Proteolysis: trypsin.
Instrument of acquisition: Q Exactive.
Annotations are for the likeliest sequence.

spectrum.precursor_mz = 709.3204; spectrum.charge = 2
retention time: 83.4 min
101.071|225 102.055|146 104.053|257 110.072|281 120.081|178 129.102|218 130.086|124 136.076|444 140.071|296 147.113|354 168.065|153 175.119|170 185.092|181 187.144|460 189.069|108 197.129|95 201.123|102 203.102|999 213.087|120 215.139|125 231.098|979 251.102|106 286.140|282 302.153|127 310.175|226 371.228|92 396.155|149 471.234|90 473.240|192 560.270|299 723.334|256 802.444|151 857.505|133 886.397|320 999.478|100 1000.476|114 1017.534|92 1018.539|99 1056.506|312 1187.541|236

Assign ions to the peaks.
immonium E: 102.055
immonium M: 104.053
y(1)-H2O: 129.102
y(1)-NH3: 130.086
immonium Y: 136.076
y(1): 147.113
internal MG: 189.069
a(2): 203.102
b(2)-H2O: 213.087
b(2): 231.098
internal YS: 251.102
internal MGL: 302.153
y(2): 310.175
y(3): 473.240
y(4): 560.270
y(5): 723.334
y(6): 886.397
y(7): 999.478
y(7) M+1: 1000.476
y(8): 1056.506
y(9): 1187.541

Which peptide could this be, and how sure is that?
TEMGLYYSYYK (firm)

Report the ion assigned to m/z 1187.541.
For m/z 1187.541, the assignment is y(9): the last 9 residues (MGLYYSYYK), charge 1+.

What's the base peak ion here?
m/z 203.102 is labelled a(2), which refers to the first 2 residues (TE), charge 1+, minus CO.